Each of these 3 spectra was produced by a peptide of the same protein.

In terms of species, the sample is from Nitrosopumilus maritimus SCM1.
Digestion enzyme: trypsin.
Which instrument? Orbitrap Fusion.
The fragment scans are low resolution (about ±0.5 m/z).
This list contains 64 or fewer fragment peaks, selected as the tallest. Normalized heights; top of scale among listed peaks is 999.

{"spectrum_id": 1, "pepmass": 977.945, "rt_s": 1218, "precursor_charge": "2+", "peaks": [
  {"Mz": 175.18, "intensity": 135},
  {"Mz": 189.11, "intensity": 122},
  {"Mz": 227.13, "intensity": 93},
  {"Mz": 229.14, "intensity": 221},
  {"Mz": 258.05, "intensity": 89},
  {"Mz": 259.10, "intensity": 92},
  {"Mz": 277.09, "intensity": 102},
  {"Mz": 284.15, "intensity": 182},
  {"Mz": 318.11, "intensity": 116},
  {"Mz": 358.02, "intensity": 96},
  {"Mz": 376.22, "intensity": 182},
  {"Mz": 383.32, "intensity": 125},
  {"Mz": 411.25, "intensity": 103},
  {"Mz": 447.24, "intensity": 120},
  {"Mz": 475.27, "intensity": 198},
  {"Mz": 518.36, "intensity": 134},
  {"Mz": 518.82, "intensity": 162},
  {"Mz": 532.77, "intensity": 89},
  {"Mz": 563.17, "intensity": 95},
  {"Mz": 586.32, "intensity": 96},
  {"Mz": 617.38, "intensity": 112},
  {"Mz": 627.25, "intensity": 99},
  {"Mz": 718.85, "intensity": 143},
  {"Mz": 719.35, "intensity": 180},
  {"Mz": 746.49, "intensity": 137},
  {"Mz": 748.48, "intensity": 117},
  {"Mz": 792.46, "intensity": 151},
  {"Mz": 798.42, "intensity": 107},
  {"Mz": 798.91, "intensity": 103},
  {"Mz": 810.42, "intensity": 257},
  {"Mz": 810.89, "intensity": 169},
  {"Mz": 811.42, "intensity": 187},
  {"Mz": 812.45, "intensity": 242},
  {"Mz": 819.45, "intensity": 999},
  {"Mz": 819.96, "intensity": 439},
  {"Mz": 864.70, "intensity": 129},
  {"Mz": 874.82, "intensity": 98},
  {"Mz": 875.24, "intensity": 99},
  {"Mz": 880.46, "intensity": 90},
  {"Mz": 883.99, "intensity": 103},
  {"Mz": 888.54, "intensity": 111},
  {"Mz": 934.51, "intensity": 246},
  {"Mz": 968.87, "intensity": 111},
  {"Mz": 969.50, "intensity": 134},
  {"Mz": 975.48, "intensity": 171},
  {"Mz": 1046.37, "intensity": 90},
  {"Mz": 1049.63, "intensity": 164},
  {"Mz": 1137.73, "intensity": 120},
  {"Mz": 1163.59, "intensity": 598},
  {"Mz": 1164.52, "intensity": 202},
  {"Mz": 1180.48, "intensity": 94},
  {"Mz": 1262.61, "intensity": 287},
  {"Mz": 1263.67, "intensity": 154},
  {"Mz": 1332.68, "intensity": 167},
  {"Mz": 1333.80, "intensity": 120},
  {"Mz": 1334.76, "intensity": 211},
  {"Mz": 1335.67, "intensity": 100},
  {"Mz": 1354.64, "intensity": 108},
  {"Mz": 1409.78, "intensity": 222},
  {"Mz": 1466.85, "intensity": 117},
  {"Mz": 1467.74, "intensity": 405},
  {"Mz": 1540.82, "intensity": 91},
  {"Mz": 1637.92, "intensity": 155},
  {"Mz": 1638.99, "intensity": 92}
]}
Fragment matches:
189.11,b2
284.15,y2
318.11,b3
383.32,y3
518.36,a5
748.48,y6
792.46,b7
819.45,y14^2+
883.99,y15^2+
888.54,b8-18
934.51,y8
968.87,p-18^2+
1049.63,y9
1163.59,y10
1164.52,y10 13C
1262.61,y11
1263.67,y11 13C
1409.78,y12
1540.82,y13
1637.92,y14
1638.99,y14 13C
Candidate: GMEPMFVNDGEEHVVHK - very strong, 99%

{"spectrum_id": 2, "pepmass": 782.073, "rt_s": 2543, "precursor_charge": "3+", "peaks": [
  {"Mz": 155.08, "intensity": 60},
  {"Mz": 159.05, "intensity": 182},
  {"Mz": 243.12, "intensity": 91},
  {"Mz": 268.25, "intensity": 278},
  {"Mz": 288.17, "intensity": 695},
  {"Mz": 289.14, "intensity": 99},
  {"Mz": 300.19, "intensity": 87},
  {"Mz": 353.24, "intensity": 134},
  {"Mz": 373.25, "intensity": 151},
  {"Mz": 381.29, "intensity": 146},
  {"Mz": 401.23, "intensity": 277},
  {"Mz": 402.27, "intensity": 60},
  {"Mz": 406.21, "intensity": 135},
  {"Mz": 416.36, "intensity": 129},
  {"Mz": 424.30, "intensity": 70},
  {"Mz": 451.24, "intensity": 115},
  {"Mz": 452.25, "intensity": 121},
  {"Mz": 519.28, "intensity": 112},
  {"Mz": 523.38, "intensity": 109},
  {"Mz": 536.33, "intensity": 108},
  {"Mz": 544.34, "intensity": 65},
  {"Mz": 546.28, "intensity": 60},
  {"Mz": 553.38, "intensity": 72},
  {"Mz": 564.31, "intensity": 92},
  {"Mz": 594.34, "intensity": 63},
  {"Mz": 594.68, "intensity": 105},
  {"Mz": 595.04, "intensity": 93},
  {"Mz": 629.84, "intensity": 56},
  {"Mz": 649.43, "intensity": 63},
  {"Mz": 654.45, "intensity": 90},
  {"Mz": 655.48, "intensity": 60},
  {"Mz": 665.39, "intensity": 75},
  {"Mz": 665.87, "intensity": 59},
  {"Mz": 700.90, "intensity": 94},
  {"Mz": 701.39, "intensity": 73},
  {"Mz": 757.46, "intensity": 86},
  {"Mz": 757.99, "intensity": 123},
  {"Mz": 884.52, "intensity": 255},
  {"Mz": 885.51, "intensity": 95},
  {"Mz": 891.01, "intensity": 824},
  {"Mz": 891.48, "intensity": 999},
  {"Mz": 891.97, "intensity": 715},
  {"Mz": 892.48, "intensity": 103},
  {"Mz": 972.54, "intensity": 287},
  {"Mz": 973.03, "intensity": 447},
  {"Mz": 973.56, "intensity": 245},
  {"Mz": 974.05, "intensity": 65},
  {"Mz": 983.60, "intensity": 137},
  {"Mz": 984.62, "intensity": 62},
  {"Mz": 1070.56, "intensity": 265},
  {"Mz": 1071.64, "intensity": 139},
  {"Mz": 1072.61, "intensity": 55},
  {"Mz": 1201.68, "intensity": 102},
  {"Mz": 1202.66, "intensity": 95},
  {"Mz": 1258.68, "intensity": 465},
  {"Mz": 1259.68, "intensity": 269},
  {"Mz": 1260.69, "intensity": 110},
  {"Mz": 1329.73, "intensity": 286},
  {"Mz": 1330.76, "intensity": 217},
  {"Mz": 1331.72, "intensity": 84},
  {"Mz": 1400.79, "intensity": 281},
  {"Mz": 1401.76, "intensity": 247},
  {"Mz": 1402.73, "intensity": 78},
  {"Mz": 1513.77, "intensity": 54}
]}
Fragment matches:
159.05,b2
288.17,b3
373.25,a4
401.23,b4
402.27,b4 13C
416.36,y4
546.28,b5-18
553.38,y5
564.31,b5
594.68,y18^3+
629.84,y12^2+
654.45,y6
665.39,y13^2+
700.90,y14^2+
757.46,y15^2+
884.52,y8
885.51,y8 13C
891.01,y18^2+
972.54,y19^2+
983.60,y9
1070.56,y10
1071.64,y10 13C
1201.68,y11
1202.66,y11 13C
1258.68,y12
1259.68,y12 13C
1329.73,y13
1330.76,y13 13C
1400.79,y14
1401.76,y14 13C
1513.77,y15
Candidate: TGEIYPGLIAAGMSVTETHGLAR - very strong, 99%

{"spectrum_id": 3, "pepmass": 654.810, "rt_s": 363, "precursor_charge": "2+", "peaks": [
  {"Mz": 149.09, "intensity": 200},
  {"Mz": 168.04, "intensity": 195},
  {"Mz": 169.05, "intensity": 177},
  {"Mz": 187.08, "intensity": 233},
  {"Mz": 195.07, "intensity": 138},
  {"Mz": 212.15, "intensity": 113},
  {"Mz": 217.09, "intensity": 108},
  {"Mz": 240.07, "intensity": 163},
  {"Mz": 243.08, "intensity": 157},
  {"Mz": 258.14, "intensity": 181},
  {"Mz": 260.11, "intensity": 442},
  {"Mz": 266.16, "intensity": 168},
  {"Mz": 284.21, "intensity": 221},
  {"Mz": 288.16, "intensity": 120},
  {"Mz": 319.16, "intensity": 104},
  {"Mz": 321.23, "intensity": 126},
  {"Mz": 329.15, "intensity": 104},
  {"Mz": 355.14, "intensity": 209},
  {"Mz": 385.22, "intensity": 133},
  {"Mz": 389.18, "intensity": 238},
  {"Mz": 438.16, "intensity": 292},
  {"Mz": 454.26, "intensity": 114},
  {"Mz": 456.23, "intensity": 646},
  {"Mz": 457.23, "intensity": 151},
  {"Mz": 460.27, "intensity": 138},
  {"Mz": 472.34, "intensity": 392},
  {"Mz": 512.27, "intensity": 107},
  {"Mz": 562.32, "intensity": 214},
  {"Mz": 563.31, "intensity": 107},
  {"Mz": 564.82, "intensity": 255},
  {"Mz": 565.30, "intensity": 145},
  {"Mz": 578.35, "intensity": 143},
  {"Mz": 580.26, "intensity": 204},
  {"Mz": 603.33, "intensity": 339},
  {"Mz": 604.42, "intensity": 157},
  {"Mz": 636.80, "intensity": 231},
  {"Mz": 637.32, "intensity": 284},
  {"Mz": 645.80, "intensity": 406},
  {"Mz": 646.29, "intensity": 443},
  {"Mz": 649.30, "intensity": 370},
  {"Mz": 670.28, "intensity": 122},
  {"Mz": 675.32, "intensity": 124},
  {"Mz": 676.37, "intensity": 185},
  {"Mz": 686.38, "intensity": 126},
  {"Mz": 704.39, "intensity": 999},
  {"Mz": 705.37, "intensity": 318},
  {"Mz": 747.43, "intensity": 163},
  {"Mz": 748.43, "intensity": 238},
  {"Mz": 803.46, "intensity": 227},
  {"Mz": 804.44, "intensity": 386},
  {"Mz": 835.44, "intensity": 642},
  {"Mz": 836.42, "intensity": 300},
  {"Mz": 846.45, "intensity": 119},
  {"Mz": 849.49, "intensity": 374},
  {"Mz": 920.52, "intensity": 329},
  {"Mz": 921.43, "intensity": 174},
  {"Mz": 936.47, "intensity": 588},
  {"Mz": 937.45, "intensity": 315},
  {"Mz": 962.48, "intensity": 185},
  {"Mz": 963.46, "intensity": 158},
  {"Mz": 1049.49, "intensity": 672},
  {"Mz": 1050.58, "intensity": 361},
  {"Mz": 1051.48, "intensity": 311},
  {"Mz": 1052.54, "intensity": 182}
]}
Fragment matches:
217.09,y2-17
243.08,b2-17
260.11,b2
321.23,y3
389.18,b3
460.27,b4
578.35,y5
646.29,p-18^2+
649.30,y6
748.43,y7
849.49,y8
920.52,y9
921.43,y9 13C
1049.49,y10
1050.58,y10 13C
Candidate: MQEATVAEQSSK - very strong, 99%

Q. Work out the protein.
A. Thiamine thiazole synthase (thi4, A9A485).

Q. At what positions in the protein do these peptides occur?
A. MQEATVAEQSSK (1-12), GMEPMFVNDGEEHVVHK (205-221), TGEIYPGLIAAGMSVTETHGLAR (222-244).

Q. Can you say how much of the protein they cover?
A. 19% of the protein: 52 of 272 residues.